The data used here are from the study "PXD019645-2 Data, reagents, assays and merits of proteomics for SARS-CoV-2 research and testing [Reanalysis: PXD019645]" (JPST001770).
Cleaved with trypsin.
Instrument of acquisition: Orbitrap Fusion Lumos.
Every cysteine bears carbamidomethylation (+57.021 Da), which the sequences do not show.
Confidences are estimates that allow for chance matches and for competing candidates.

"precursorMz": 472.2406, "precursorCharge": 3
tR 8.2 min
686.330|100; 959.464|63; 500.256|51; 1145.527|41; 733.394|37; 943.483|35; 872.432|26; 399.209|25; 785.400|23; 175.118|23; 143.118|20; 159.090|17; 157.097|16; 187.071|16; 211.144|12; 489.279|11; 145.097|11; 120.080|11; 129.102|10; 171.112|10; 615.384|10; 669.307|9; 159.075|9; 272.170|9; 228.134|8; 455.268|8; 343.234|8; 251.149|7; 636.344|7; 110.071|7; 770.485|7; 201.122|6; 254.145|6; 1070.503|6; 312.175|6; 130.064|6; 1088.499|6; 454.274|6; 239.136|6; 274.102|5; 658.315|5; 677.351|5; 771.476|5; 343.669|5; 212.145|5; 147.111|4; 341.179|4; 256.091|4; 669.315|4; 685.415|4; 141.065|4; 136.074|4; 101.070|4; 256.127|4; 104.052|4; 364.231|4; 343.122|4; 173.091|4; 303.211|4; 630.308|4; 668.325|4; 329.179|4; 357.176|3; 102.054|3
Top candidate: VGLGESSVWTSHR
Est. probability: 99%
Formula: C61H95N19O20
Mass error: -0.1 ppm
Matched intensity: 66%
Bonds covered: 12 of 12
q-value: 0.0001
Observed mass: 1413.700 Da
Residues whose order the peaks leave open: none
Ion assignments: y_1 at 175.118, y_2 at 312.175, y_3 at 399.209, y_4 at 500.256, y_5 at 686.330, y_5(2+) at 343.669, y_6 at 785.400, y_7 at 872.432, y_8 at 959.464, y_9 at 1088.499, y_10 at 1145.527, y_12(2+) at 658.315, b_2 at 157.097, b_7 at 630.308, y_5-H2O at 668.325, y_5-NH3 at 669.307, y_9-H2O at 1070.503, a_2 at 129.102, internal-GL-CO at 143.118, internal-GE-CO at 159.075, internal-GL at 171.112, internal-GE at 187.071, internal-GLG at 228.134, internal-GES-H2O at 256.091, internal-GES at 274.102, internal-GLGE at 357.176, imm. E at 102.054, imm. H at 110.071, imm. W at 159.090